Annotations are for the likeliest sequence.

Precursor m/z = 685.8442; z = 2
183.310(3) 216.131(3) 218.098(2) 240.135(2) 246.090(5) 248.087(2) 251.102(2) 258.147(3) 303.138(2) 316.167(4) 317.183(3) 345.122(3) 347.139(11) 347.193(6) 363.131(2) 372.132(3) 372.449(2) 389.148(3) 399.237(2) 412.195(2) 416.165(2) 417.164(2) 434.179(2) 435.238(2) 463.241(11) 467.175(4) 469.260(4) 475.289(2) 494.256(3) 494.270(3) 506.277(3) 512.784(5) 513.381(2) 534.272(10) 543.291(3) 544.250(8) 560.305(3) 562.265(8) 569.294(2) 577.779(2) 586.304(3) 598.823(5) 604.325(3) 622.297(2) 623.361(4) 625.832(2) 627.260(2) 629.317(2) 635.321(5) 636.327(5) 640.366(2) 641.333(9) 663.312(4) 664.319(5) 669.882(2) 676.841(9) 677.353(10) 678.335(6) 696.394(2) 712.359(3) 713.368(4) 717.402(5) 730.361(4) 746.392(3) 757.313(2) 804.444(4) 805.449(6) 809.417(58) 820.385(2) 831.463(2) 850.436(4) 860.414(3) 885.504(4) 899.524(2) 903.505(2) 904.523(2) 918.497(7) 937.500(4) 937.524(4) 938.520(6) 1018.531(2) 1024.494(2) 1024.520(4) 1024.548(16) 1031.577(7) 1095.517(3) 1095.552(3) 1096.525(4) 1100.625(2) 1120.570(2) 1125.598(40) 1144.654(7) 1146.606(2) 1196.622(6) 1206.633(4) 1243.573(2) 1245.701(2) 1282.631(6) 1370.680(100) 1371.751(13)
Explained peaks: 347.19 y3 +AEK | 494.26 y4 +F | 641.33 y5 +F | 712.36 y6 +A | 809.42 y7 +P | 937.52 y8 +K | 469.26 y8++ | 1024.55 y9 +S | 512.78 y9++ | 1125.60 y10 +T | 1196.62 y11 +A | 598.82 y11++ | 246.09 b2 +C[Propionamide]A | 347.14 b3 +T | 434.18 b4 +S | 562.27 b5 +K | 730.36 b7 +PA | 1024.49 b9 +FF | 1095.52 b10 +A | 258.15 y2-H2O | 416.17 b4-H2O | 544.25 b5-H2O | 860.41 b8-NH3 | 218.10 a2 | 534.27 a5 | 676.84 precursor-H2O++ | 1370.68 precursor | 316.17 internal PAF | 317.18 internal TSK | 663.31 internal PAFFAE | 1096.53 b10 isotope
Peptide: C[Propionamide]ATSKPAFFAEK (99%)
Modifications: propionamide on C1
Chemical formula: C62H95N15O18S
Taxon: Homo sapiens
Precursor neutral mass: 1369.674 Da
Order taken from the database: E11-K12

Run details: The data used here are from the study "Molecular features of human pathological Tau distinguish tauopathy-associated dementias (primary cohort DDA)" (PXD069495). This one is from Homo sapiens. Protein cleavage by trypsin. Spectra were acquired on timsTOF Pro.